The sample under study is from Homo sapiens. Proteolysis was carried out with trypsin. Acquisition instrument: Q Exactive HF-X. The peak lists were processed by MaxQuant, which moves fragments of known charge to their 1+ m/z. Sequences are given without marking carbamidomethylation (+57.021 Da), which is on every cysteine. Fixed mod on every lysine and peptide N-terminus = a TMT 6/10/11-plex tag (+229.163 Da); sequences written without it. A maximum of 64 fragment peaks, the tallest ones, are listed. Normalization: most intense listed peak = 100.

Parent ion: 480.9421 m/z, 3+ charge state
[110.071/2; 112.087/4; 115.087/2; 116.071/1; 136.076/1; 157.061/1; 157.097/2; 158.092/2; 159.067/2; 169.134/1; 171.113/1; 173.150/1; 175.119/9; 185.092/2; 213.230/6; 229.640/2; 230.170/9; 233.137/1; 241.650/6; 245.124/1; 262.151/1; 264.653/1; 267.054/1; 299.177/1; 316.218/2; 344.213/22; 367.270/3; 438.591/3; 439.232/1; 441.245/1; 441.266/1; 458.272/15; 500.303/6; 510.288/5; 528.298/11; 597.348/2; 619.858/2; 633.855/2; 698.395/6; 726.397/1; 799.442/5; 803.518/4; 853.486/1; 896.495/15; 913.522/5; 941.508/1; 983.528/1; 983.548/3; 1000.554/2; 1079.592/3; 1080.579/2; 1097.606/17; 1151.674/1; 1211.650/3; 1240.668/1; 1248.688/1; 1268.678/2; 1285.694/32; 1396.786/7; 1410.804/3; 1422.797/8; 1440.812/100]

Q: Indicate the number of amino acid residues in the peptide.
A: Peptide length = 11 residues.

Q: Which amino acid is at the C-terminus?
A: Residue: arginine (R).

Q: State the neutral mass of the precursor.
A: By the relation M = (m/z − 1.00728) × 3, M is 1439.804 Da.

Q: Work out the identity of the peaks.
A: 175.119 is y1 | 262.151 is y2 | 458.272 is y4 | 229.640 is y4++ | 913.522 is y8 | 1000.554 is y9 | 1097.606 is y10 | 344.213 is b1 | 441.266 is b2 | 528.298 is b3 | 726.397 is b5 | 983.548 is b7 | 633.855 is b10++ | 158.092 is y1-NH3 | 245.124 is y2-NH3 | 441.245 is y4-NH3 | 597.348 is y5-NH3 | 299.177 is y5-NH3++ | 698.395 is y6-NH3 | 799.442 is y7-NH3 | 896.495 is y8-NH3 | 983.528 is y9-NH3 | 1079.592 is y10-H2O | 510.288 is b3-H2O | 1248.688 is b10-H2O | 316.218 is a1 | 500.303 is a3 | 1440.812 is precursor | 112.087 is Imm-R-NH3 | 230.170 is intact tag

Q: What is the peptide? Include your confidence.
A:
* NPSPTTRPVSR (0.99)

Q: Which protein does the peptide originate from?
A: Cip1-interacting zinc finger protein (CIZ1, Q9ULV3), residues 836 to 846.

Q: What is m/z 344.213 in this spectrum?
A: m/z 344.213, ion b1, the first residue (N), charge 1+.

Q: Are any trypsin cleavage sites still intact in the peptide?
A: No missed cleavages.